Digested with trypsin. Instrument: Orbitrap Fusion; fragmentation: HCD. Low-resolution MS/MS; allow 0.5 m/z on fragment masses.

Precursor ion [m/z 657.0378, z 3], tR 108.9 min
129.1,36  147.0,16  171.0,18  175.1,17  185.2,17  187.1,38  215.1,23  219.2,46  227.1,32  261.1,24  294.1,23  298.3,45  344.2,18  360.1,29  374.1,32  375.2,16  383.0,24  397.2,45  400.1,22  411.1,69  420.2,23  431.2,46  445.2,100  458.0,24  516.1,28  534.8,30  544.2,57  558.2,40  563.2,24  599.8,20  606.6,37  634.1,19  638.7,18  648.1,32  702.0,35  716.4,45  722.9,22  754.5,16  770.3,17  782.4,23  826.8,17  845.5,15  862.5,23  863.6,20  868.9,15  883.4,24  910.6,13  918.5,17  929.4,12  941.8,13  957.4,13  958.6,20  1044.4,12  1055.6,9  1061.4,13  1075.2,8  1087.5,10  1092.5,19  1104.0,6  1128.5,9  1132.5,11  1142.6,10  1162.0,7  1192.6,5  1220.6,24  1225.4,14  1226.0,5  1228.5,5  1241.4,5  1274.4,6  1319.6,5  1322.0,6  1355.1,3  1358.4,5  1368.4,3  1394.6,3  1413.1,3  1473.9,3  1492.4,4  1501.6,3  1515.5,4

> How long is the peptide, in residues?
A total of 20 residues.

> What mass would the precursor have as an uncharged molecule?
It comes to 1968.092 Da, via (m/z − 1.00728) × 3.

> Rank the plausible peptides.
TLDGGLNVIQLETAVGAAVK, 99%

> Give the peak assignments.
y5 (445.2), y6 (544.2), y8 (716.4), a2 (187.1), y1-H2O (129.1), y11-H2O 2+ (534.8), b11 2+ (563.2), b9 (883.4), b18 2+ (862.5), b16-H2O 2+ (782.4), b2 (215.1), y10 (958.6), b17 2+ (826.8), b8 (770.3), y1 (147.0), y18-H2O 2+ (868.9), y9 (845.5), y14-H2O (1394.6)

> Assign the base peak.
The peak at m/z 445.2 belongs to y5, i.e. the last 5 residues (GAAVK), charge 1+.